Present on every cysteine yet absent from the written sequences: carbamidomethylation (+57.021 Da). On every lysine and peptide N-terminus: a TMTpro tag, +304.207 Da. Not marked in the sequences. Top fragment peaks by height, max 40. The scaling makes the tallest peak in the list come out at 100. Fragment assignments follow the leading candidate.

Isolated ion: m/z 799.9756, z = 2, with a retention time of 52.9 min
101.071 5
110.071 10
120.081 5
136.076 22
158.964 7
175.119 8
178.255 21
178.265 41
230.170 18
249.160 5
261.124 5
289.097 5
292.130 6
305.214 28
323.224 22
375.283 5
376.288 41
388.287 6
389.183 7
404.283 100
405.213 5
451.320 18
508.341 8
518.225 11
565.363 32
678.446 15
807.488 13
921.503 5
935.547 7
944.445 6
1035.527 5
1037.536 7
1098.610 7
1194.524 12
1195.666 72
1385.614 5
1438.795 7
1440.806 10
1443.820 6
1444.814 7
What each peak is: y1 +K = 451.320, y2 +G = 508.341, y3 +G = 565.363, y4 +L = 678.446, y5 +E = 807.488, y6 +Q = 935.547, y7 +Y = 1098.610, y8 +P = 1195.666, b1 +V = 404.283, b5 = 921.503, a1 = 376.288, int PY = 261.124, int YQ = 292.130, int PYQ = 389.183, int PYQE = 518.225, Imm-Q = 101.071, Imm-Y = 136.076, intact tag = 305.214
Putative peptide: VPYQELGGK - very strong
Molecular formula: C61[13C]14H121N13[15N]4O20 | Explained intensity: 64% | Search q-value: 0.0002 | Protein: Synaptotagmin (syt II, Q9JM89) | Protein positions: 215-223 | Protein's organism: Mus musculus | Precursor neutral mass: 1597.937 Da | Order not shown by the fragments: none

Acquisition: Source species: Mus musculus. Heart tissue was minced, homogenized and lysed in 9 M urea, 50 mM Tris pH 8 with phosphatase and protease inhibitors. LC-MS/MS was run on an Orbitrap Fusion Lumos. Conditions of this sample: material: heart. Peptides were produced with trypsin as the protease. MS instrument: Orbitrap Fusion Lumos | fragmentation: HCD.